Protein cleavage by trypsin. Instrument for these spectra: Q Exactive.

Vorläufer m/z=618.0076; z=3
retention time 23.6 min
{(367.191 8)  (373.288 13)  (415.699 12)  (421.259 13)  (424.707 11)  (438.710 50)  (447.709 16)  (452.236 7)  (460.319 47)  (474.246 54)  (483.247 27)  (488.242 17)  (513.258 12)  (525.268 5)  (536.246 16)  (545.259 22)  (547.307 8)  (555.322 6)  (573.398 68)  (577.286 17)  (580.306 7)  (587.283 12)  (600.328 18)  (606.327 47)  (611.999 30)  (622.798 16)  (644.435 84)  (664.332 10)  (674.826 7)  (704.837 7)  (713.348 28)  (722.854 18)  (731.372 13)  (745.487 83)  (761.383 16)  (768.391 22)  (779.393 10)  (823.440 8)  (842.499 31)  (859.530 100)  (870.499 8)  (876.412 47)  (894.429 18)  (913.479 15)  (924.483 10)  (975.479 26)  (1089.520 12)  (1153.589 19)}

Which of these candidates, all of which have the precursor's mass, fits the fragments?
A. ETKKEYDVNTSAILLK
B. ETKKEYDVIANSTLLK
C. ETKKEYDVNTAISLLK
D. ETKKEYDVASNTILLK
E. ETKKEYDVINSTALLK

The answer is C. Compare the matched b and y ions: 7 for A, 5 for B, 9 for C, 5 for D and 5 for E.

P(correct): 99%
Assignments:
  859.53 y8
  644.44 y6
  745.49 y7
  573.40 y5
  438.71 b7-H2O++
  460.32 y4
  876.41 b7-H2O
  842.50 y8-NH3
  612.00 precursor-H2O+++
  975.48 b8-H2O
  545.26 b9-H2O++
  894.43 b7
  488.24 b8-H2O++
  761.38 b6-H2O
  447.71 b7++
  731.37 b13-H2O++
  373.29 y3
  421.26 y8-H2O++
  1089.52 b9-H2O
  779.39 b6